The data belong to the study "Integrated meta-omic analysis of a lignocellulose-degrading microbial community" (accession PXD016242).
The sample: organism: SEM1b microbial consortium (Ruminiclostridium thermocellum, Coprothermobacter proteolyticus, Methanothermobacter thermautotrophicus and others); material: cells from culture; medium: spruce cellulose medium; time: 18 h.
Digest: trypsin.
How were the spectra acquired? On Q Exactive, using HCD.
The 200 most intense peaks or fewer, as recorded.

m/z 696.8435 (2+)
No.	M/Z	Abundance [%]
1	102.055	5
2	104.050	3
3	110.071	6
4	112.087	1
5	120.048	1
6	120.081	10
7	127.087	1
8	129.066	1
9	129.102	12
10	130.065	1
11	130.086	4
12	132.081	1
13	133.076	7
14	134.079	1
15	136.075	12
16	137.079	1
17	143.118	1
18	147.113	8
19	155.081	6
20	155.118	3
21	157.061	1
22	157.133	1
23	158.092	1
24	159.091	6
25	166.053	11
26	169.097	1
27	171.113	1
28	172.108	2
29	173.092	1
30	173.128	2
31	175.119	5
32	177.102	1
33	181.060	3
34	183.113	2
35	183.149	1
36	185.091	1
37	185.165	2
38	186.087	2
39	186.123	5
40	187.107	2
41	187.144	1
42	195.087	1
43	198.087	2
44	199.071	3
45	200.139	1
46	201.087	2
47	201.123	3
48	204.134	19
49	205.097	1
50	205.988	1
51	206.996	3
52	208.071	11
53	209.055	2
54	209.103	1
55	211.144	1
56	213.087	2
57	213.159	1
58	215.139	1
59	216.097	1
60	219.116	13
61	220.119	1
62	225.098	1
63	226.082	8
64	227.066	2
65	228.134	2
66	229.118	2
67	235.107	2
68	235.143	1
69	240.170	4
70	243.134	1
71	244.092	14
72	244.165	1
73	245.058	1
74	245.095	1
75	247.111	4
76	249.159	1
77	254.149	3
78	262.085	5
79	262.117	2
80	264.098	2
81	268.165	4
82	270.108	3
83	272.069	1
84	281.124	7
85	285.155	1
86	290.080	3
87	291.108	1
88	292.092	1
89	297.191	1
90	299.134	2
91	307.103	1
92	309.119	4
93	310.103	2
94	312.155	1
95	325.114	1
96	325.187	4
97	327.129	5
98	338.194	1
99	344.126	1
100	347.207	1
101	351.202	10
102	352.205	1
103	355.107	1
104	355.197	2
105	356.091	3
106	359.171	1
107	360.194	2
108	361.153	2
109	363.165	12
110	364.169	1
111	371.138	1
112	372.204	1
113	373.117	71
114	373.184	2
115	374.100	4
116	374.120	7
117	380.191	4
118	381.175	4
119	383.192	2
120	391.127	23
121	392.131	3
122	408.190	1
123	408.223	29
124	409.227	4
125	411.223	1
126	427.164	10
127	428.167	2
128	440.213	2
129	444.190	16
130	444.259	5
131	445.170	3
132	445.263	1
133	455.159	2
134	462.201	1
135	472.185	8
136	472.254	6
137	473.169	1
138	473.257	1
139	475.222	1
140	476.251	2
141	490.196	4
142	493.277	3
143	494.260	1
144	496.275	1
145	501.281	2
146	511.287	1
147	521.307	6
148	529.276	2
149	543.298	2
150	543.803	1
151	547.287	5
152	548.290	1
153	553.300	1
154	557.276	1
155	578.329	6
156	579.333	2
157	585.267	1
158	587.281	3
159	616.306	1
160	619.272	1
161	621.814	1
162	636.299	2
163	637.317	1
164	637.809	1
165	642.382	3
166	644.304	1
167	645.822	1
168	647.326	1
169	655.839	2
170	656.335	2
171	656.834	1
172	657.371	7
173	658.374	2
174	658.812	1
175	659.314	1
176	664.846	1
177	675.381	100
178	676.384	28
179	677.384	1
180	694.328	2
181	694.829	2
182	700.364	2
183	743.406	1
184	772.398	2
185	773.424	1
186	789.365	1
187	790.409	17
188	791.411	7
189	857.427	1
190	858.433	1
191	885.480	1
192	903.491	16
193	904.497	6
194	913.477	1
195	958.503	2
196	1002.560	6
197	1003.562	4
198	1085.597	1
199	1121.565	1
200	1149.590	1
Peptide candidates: {"ENM(+15.99)VIDPGIGFGK": 0.99}
Modified residues: oxidation on M3
Theoretical neutral mass: 1391.6755 Da
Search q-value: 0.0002
Protein: Dihydropteroate synthase (Cthe_2581, A3DIK2)
Protein's organism: Acetivibrio thermocellus
Matched peaks:
ion	m/z
y1	147.11
y2	204.13
y3	351.20
y4	408.22
y5	521.31
y6	578.33
y7	675.38
y7(2+)	338.19
y8	790.41
y9	903.49
y10	1002.56
y11	1149.59
b2	244.09
b3	391.13
b4	490.20
y1-H2O	129.10
y1-NH3	130.09
y2-H2O	186.12
y2-NH3	187.11
y8-H2O	772.40
y9-H2O	885.48
y11-CH4SO	1085.60
b2-H2O	226.08
b2-NH3	227.07
b3-CH4SO	327.13
b3-H2O	373.12
b3-NH3	374.10
b4-H2O	472.19
b4-NH3	473.17
b5-H2O	585.27
a1	102.06
a2	216.10
a4	462.20
precursor-CH4SO(2+)	664.85
internal-PG-CO	127.09
internal-GI-CO	143.12
internal-PG	155.08
internal-GI	171.11
internal-GF-CO	177.10
internal-DP-CO	185.09
internal-VI-CO	185.17
internal-ID-CO	201.12
internal-GF	205.10
internal-DP	213.09
internal-VI	213.16
internal-M(+15.99)V-CO	219.12
internal-GIG	228.13
internal-ID	229.12
internal-M(+15.99)V	247.11
internal-NM(+15.99)	262.09
internal-GFG	262.12
internal-PGI	268.17
internal-DPG	270.11
internal-PGIG	325.19
internal-M(+15.99)VI	360.19
internal-NM(+15.99)V	361.15
internal-IDPG	383.19
internal-PGIGF	472.25
internal-M(+15.99)VID	475.22
internal-PGIGFG	529.28
immonium F	120.08
internal-M(+15.99)V-CO+i	220.12
b2+i	245.10
y3+i	352.21
b3-H2O+i	374.12
b3+i	392.13
y4+i	409.23
internal-PGIGF+i	473.26
y6+i	579.33
y7+i	676.38
y7+2i	677.38
y8+i	791.41
y9+i	904.50
y10+i	1003.56